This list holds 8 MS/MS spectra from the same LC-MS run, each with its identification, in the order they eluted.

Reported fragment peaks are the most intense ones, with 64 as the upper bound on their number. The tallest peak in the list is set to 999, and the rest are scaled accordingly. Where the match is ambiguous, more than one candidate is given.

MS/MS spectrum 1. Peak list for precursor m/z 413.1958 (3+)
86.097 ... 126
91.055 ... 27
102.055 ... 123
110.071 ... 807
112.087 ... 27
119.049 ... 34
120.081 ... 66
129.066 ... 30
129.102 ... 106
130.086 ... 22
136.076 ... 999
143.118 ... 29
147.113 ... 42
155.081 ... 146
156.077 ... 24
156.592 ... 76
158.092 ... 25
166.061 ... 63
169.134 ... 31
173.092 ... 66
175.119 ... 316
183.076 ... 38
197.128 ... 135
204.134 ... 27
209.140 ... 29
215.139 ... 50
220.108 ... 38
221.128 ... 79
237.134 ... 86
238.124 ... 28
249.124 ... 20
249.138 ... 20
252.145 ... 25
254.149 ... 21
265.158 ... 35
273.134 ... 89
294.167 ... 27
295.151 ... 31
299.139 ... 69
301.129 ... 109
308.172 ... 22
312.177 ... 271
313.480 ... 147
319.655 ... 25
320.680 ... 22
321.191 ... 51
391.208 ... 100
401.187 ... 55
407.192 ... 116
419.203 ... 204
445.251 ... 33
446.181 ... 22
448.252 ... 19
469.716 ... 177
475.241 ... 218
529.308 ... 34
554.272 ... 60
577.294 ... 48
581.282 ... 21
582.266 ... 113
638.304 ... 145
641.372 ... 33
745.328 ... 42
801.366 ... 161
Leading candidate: EAVHYYYHR - confident, 99%
Chemical formula: C58H76N16O15
Calculated monoisotopic mass: 1236.5676 Da
Protein match: Glycogen synthase (glgA, A3DC42)
Order not shown by the fragments: E1-V3
Marked peaks:
102.055	a1
110.071	imm. H
112.087	imm. R-NH3
136.076	imm. Y
156.592	y2++
158.092	y1-NH3
173.092	a2
175.119	y1
183.076	b2-H2O
209.140	int(VH-CO)
237.134	int(VH)
238.124	y3++
273.134	int(HY-CO)
294.167	y2-H2O
295.151	y2-NH3
301.129	int(HY)
308.172	int(AVH)
312.177	y2
313.480	y6+++
319.655	y4++
401.187	y5++
407.192	parent-H2O+++
419.203	b4-H2O
469.716	y6++
475.241	y3
582.266	b5-H2O
638.304	y4
745.328	b6-H2O
801.366	y5

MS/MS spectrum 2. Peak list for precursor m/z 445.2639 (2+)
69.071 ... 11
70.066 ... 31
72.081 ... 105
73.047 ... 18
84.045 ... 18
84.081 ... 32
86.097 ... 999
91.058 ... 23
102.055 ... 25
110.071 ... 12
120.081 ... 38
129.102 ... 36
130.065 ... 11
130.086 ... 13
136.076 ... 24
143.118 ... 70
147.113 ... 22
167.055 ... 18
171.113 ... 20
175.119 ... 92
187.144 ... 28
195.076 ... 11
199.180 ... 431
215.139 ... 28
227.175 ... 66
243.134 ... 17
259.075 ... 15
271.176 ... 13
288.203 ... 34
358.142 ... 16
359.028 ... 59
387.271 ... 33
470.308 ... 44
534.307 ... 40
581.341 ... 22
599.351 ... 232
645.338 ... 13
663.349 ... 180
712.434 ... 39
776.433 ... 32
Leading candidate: LIEM(+15.99)VIR - confident, 99%
Chemical formula: C39H72N10O11S
Calculated monoisotopic mass: 888.5103 Da
Protein match: Pyrimidine-nucleoside phosphorylase (pdp, L7VRC3)
Order not shown by the fragments: none
Marked peaks:
72.081	imm. V
84.045	imm. E-H2O
86.097	imm. L/I
102.055	imm. E
175.119	y1
199.180	a2
215.139	int(IE-CO)
227.175	b2
243.134	int(IE)
271.176	y2-NH3
288.203	y2
387.271	y3
470.308	y4-CH4SO
534.307	y4
599.351	y5-CH4SO
645.338	y5-H2O
663.349	y5
712.434	y6-CH4SO
776.433	y6

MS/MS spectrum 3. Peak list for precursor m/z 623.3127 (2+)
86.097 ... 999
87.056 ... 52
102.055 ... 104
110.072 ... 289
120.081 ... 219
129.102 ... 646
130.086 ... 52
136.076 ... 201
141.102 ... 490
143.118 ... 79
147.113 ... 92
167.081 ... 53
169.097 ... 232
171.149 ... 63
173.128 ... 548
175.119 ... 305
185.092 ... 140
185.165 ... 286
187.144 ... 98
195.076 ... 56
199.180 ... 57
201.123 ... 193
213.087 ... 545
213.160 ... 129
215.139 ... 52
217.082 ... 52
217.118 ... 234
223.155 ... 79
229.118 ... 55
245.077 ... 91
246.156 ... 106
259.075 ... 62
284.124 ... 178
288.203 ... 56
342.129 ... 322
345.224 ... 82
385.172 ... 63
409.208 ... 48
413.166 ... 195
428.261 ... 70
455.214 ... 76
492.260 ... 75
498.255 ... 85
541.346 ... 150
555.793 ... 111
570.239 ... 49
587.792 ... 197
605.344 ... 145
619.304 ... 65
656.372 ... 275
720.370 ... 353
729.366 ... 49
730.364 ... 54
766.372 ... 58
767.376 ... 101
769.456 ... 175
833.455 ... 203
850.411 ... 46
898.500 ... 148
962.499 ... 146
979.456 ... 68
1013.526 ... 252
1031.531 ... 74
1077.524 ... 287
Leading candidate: APDEIDLM(+15.99)VAR - confident, 99%
Chemical formula: C52H88N14O19S
Calculated monoisotopic mass: 1244.6071 Da
Protein match: S-inosyl-L-homocysteine hydrolase (MTH_1636, O27673)
Order not shown by the fragments: none
Marked peaks:
86.097	imm. L/I
102.055	imm. E
141.102	a2
169.097	b2
175.119	y1
246.156	y2
284.124	b3
342.129	int(PDE)
345.224	y3
385.172	a4
413.166	b4
428.261	y4-CH4SO
455.214	int(PDEI)
492.260	y4
541.346	y5-CH4SO
555.793	y10-CH4SO++
570.239	int(PDEID)
587.792	y10++
605.344	y5
656.372	y6-CH4SO
720.370	y6
769.456	y7-CH4SO
833.455	y7
898.500	y8-CH4SO
962.499	y8
1013.526	y9-CH4SO
1077.524	y9

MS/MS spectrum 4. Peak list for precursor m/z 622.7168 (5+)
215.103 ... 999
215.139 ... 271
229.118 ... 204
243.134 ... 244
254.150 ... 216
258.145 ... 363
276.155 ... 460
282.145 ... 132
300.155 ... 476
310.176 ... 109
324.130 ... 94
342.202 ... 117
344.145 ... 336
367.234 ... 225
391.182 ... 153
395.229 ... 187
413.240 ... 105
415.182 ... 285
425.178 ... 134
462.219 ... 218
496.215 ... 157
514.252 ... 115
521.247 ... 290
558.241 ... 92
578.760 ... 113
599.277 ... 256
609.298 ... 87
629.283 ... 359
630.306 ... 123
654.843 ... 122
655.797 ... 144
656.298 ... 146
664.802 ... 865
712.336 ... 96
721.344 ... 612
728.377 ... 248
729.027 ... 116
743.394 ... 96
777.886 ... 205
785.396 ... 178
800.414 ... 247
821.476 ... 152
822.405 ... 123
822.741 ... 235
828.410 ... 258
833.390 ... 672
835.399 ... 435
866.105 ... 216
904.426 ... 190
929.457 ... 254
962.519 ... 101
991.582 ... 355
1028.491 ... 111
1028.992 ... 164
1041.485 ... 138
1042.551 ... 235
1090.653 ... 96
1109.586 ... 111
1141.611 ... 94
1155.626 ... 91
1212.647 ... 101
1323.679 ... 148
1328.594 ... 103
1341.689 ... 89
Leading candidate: DVEAVIEGLKDGTIDIIATDHAPHHADEK - confident, 99%
Chemical formula: C134H213N37O48
Calculated monoisotopic mass: 3108.5364 Da
Protein match: Dihydroorotase (pyrC, A3DE07)
Order not shown by the fragments: D1-V2, G8-K10, D11-I14, P23-H24, E28-K29
Marked peaks:
215.103	b2
215.139	int(TI)
229.118	int(VE)
243.134	int(IE)
258.145	y2-H2O
276.155	y2
282.145	int(VEA-H2O)
300.155	int(VEA)
324.130	int(DHA)
342.202	int(VIE)
344.145	b3
391.182	y3
413.240	int(EAVI)
415.182	b4
425.178	int(ATDH)
462.219	y4
514.252	b5
521.247	y9++
558.241	int(PHHAD)
578.760	y10++
599.277	y5
629.283	y11++
655.797	y12-H2O++
656.298	y12-H2O++ 13C
664.802	y12++
712.336	y13-H2O++
721.344	y13++
777.886	y14++
785.396	y22+++
828.410	y23+++
833.390	y7
835.399	y15++
866.105	y24+++
904.426	y8
1028.491	y19++
1028.992	y19++ 13C
1041.485	y9
1328.594	y12
Probably co-isolated: GPVGLDGLLIYK, 2+, precursor 622.87. Ions: b3 254.150, y2 310.176, y7 821.476, y9 991.582, y10 1090.653

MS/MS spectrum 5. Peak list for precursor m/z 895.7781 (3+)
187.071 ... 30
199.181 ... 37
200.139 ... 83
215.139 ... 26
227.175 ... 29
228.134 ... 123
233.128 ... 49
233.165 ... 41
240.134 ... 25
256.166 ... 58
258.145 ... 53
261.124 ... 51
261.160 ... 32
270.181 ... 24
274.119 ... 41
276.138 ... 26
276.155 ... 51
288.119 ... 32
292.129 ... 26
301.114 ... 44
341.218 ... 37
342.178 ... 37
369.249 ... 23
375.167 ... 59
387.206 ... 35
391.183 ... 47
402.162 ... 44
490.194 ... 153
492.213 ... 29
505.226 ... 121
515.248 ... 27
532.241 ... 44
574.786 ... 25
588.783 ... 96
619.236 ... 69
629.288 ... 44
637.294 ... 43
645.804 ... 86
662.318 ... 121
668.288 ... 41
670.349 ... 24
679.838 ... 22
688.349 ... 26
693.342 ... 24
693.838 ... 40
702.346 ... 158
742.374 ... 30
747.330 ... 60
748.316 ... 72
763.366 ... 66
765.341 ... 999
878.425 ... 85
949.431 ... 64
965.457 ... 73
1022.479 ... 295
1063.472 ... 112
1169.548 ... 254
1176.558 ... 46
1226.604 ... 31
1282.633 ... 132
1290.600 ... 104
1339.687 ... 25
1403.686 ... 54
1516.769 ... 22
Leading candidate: KM(+15.99)SEGITGENLNILFGSIPYNDEK - confident, 99%
Chemical formula: C117H185N29O41S
Calculated monoisotopic mass: 2684.3003 Da
Protein match: M18 family aminopeptidase (Cthe_0726, A3DDD2)
Order not shown by the fragments: K1-M2, S3-E4, G5-I6, G8-E9, E23-K24
Marked peaks:
187.071	int(EG)
199.181	int(IL-CO)
200.139	int(NL-CO)
215.139	int(IT)
227.175	int(IL)
228.134	int(NL)
233.128	int(PY-CO)
233.165	int(LF-CO)
258.145	y2-H2O
261.124	int(PY)
261.160	int(LF)
274.119	int(FGS-H2O)
276.138	b2
276.155	y2
288.119	int(TGE)
292.129	int(FGS)
301.114	int(GEN)
341.218	int(LNI)
342.178	int(NLN)
375.167	int(PYN)
391.183	y3
402.162	int(TGEN)
490.194	int(PYND)
492.213	b4
505.226	y4
532.241	b10++
588.783	b11++
619.236	int(PYNDE)
637.294	b12-NH3++
645.804	b12++
662.318	b6
668.288	y5
693.342	b13-H2O++
693.838	b13-NH3++
702.346	b13++
747.330	y6-H2O
748.316	y6-NH3
763.366	b7
765.341	y6
878.425	y7
949.431	b9
965.457	y8
1022.479	y9
1063.472	b10
1169.548	y10
1176.558	b11
1226.604	b12-CH4SO
1282.633	y11
1290.600	b12
1339.687	b13-CH4SO
1403.686	b13
1516.769	b14

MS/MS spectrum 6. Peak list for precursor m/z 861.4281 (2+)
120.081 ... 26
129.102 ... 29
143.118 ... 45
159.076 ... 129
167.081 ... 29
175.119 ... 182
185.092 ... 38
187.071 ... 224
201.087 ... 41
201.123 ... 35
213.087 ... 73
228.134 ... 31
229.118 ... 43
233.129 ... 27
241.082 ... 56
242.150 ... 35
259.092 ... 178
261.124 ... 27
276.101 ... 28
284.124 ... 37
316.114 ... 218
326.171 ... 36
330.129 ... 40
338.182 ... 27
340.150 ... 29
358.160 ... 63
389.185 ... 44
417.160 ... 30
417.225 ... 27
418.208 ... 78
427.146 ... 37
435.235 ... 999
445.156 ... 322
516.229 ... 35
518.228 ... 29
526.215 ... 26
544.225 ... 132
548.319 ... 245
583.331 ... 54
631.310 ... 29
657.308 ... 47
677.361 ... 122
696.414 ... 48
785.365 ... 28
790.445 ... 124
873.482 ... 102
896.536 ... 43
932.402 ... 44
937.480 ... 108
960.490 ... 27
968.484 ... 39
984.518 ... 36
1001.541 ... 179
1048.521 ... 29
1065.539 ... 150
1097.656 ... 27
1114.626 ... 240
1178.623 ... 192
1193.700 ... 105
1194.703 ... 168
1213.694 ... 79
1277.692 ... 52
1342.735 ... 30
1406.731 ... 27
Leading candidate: DAEEVLQM(+15.99)LEIPYR - confident, 99%
Chemical formula: C75H120N18O26S
Calculated monoisotopic mass: 1720.8342 Da
Protein match: Serine--tRNA ligase (serS, A3DI04)
Order not shown by the fragments: D1-A2
Marked peaks:
159.076	a2
175.119	y1
187.071	b2
201.087	int(AE)
201.123	int(EV-CO)
229.118	int(EV)
241.082	int(EE-H2O)
242.150	int(LQ)
259.092	int(EE)
261.124	int(M(+15.99)L)
276.101	int(QM(+15.99))
316.114	b3
330.129	int(AEE)
338.182	y2
340.150	int(EEV-H2O)
358.160	int(EEV)
389.185	int(LQM(+15.99))
417.160	a4
417.225	y3-H2O
418.208	y3-NH3
427.146	b4-H2O
435.235	y3
445.156	b4
516.229	a5
518.228	int(QM(+15.99)LE)
526.215	b5-H2O
544.225	b5
548.319	y4
657.308	b6
677.361	y5
785.365	b7
790.445	y6
873.482	y7-CH4SO
932.402	b8
937.480	y7
1001.541	y8-CH4SO
1048.521	y8-NH3
1065.539	y8
1114.626	y9-CH4SO
1178.623	y9
1213.694	y10-CH4SO
1277.692	y10
1342.735	y11-CH4SO
1406.731	y11

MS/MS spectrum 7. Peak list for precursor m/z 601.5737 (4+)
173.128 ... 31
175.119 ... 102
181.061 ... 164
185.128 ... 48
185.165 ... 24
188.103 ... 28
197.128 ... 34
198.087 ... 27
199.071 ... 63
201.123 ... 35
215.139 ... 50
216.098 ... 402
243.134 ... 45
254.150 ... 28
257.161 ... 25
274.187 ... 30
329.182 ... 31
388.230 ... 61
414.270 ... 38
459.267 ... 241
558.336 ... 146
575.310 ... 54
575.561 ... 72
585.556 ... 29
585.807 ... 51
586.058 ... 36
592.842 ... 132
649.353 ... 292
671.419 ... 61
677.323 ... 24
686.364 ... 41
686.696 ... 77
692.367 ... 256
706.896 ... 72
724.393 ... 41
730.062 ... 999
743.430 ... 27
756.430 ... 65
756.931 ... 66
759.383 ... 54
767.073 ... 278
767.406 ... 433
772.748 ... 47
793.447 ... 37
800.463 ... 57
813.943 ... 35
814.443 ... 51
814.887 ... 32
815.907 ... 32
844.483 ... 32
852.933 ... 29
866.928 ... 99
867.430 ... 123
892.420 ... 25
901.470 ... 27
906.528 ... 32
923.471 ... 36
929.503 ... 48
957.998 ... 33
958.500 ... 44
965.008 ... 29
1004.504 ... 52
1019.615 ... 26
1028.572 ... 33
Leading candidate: SQLEYRDVLDRVEEIVANVR - confident, 99%
Chemical formula: C103H171N31O35
Calculated monoisotopic mass: 2402.2554 Da
Protein match: Histidinol dehydrogenase (hisD, A3DJF1)
Order not shown by the fragments: Y5-R6, L9-D10
Marked peaks:
175.119	y1
188.103	a2
198.087	b2-H2O
199.071	b2-NH3
215.139	int(LE-CO)
216.098	b2
243.134	int(LE)
257.161	y2-NH3
274.187	y2
329.182	b3
388.230	y3
459.267	y4
558.336	y5
592.842	y10++
649.353	y16+++
671.419	y6
692.367	y17+++
706.896	y12++
730.062	y18+++
756.430	y13++
756.931	y13++ 13C
759.383	b6-H2O
772.748	y19+++
800.463	y7
813.943	y14++
814.443	y14++ 13C
866.928	b14++
867.430	b14++ 13C
892.420	b7
923.471	b15++
929.503	y8
965.008	y16-NH3++
1028.572	y9

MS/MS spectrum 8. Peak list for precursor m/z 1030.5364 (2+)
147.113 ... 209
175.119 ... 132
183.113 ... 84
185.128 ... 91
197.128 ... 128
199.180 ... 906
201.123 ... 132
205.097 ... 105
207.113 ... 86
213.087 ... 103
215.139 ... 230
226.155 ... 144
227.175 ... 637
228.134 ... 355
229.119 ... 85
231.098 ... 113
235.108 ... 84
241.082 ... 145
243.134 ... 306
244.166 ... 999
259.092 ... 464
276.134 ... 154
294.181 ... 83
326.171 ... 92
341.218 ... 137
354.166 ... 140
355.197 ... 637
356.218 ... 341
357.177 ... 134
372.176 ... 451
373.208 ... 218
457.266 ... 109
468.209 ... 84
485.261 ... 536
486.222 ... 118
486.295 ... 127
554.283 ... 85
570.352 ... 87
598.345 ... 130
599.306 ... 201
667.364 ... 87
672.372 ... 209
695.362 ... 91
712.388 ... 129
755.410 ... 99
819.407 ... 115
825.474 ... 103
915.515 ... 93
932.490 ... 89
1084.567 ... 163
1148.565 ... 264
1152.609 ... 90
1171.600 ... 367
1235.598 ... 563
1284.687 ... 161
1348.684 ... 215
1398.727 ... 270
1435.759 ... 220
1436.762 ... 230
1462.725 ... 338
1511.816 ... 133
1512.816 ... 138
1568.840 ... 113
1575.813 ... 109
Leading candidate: LIEELNLSSELM(+15.99)WLEPK - confident, 99%
Chemical formula: C93H150N20O30S
Calculated monoisotopic mass: 2059.0547 Da
Protein match: Amine oxidase (Cthe_2149, A3DHC3)
Order not shown by the fragments: S9-E10
Marked peaks:
147.113	y1
183.113	int(LS-H2O)
199.180	a2
201.123	int(LS)
215.139	int(IE-CO)
226.155	y2-H2O
227.175	b2
228.134	int(LN)
231.098	int(EE-CO)
241.082	int(EE-H2O)
243.134	int(IE)
244.166	y2
259.092	int(EE)
341.218	int(LNL)
354.166	int(IEE-H2O)
355.197	y3-H2O
356.218	b3
357.177	int(ELN)
372.176	int(IEE)
373.208	y3
457.266	a4
485.261	b4
486.222	int(EELN)
486.295	y4
570.352	a5
598.345	b5
672.372	y5
695.362	b6-NH3
712.388	b6
755.410	y6-CH4SO
819.407	y6
825.474	b7
932.490	y7
1084.567	y9-CH4SO
1148.565	y9
1171.600	y10-CH4SO
1235.598	y10
1284.687	y11-CH4SO
1348.684	y11
1398.727	y12-CH4SO
1462.725	y12
1511.816	y13-CH4SO
1512.816	y13-CH4SO 13C
1575.813	y13

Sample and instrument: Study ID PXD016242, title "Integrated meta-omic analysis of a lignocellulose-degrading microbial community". Proteolytic enzyme: trypsin. Fragment spectra were generated by HCD and measured on Q Exactive.